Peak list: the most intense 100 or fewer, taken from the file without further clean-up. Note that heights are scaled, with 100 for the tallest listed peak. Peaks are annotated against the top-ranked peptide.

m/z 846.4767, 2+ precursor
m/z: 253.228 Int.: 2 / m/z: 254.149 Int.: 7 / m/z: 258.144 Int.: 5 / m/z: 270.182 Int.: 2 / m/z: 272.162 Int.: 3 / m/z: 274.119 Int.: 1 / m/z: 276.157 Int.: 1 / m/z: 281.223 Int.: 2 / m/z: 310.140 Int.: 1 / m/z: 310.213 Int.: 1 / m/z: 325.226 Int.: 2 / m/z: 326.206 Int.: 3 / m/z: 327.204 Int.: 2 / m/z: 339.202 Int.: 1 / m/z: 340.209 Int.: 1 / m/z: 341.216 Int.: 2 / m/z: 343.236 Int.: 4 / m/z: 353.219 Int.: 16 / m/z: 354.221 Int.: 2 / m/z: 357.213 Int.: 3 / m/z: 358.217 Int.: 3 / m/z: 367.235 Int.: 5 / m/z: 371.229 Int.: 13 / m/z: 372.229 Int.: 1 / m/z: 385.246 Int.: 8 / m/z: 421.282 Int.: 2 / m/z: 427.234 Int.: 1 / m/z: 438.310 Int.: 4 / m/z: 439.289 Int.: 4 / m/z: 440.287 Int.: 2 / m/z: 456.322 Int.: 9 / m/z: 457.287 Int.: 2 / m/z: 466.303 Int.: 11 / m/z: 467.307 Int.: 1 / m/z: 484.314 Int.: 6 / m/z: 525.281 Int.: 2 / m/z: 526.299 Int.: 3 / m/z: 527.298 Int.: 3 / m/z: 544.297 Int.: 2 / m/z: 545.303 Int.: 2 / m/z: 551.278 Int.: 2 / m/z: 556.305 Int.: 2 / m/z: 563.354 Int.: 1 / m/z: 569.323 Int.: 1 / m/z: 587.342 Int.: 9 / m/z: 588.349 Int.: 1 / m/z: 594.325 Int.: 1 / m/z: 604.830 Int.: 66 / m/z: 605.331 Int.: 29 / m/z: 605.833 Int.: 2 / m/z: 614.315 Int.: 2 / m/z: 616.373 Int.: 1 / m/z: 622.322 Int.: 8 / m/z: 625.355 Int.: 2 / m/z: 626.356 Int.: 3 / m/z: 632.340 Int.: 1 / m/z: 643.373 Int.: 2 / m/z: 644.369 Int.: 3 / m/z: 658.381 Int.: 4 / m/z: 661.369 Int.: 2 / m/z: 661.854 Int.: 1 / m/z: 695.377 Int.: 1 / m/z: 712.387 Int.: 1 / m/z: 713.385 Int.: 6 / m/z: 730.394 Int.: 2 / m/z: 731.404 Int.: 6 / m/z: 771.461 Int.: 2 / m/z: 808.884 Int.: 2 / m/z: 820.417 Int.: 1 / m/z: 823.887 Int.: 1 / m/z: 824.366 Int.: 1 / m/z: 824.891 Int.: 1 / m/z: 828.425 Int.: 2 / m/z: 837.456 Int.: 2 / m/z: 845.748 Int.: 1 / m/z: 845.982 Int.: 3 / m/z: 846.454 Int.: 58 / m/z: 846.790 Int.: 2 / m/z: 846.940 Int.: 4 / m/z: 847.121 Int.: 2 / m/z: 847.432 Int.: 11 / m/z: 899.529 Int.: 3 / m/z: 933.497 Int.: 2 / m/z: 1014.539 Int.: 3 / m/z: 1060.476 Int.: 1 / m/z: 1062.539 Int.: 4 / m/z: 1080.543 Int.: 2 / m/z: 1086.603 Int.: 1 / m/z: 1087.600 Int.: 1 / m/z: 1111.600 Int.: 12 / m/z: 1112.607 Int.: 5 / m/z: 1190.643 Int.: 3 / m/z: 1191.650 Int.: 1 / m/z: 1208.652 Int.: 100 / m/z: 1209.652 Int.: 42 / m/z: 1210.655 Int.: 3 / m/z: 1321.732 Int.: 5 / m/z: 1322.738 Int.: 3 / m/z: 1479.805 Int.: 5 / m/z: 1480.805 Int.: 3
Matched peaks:
276.157 → y2 +EK
587.342 → y5 +PTL
658.381 → y6 +A
771.461 → y7 +L
899.529 → y8 +Q
1014.539 → y9 +D
1111.600 → y10 +P
556.305 → y10++
1208.652 → y11 +P
604.830 → y11++
1321.732 → y12 +L
661.369 → y12++
1479.805 → y14 +GT
270.182 → b3 +LVG
371.229 → b4 +T
484.314 → b5 +L
258.144 → y2-H2O
569.323 → y5-H2O
1190.643 → y11-H2O
731.404 → y14-H2O++
353.219 → b4-H2O
466.303 → b5-H2O
563.354 → b6-H2O
343.236 → a4
456.322 → a5
254.149 → int. GTL-H2O
272.162 → int. GTL
310.140 → int. PPD
622.322 → int. PPDQLA
354.221 → b4-H2O isotope
372.229 → b4 isotope
467.307 → b5-H2O isotope
588.349 → y5 isotope
605.331 → y11++ isotope
605.833 → y11++ 2nd isotope
1112.607 → y10 isotope
1191.650 → y11-H2O isotope
1209.652 → y11 isotope
1210.655 → y11 2nd isotope
1322.738 → y12 isotope
1480.805 → y14 isotope
Likeliest peptide: LVGTLPPDQLAPTLEK (0.90)
Chemical formula: C77H130N18O24
Monoisotopic mass: 1690.9505 Da
Precursor mass error: -6.9 ppm
Protein: DEAD/DEAH box helicase (MXAN_4864, Q1D2V0)
Neutral mass: 1690.939 Da
Residues the ladder does not order: L1-V2, P12-L14, E15-K16

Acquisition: Species of origin: Myxococcus xanthus DK 1622. Recorded for this sample: strain: DK1622 background; material: cells. Cleavage enzyme: trypsin. Tandem mass spectra were obtained on Orbitrap Exploris 480 by means of HCD fragmentation.